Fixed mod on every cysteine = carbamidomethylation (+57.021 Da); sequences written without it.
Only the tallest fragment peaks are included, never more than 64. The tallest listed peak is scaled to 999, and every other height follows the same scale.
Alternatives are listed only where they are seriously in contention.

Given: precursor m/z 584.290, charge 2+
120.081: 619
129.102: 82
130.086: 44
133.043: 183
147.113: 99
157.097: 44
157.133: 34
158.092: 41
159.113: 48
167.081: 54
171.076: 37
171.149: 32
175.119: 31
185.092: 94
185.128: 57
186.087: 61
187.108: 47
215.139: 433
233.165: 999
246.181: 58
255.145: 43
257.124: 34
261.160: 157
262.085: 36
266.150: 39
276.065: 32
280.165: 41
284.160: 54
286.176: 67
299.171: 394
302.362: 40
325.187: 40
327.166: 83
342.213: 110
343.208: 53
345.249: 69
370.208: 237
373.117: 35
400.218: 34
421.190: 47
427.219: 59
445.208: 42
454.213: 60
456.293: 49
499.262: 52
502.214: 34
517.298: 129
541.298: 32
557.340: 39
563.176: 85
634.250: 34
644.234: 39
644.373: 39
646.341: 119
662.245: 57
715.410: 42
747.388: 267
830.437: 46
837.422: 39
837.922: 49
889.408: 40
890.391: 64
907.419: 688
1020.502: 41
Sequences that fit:
1) FICTEGDVVK: firm, 99%
Modified residues: only the fixed ones
Chemical formula: C51H82N12O17S
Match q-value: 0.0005
Residues whose order the peaks leave open: G6-D7
Assignments: 233.165: a(2); 907.419: y(8); 120.081: imm(F); 747.388: y(7); 133.043: imm(C(cam)); 261.160: b(2); 517.298: y(5); 646.341: y(6); 147.113: y(1); 129.102: y(1)-H2O; 345.249: y(3); 890.391: y(8)-NH3; 454.213: y(8)++; 246.181: y(2); 421.190: b(3); 130.086: y(1)-NH3; 445.208: y(8)-H2O++; 1020.502: y(9); 889.408: y(8)-H2O; 262.085: internal CT

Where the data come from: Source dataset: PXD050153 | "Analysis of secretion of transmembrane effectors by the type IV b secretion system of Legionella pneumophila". Taxon: Legionella pneumophila. For digestion, trypsin was used. Fragmentation by HCD; spectra measured on Q Exactive.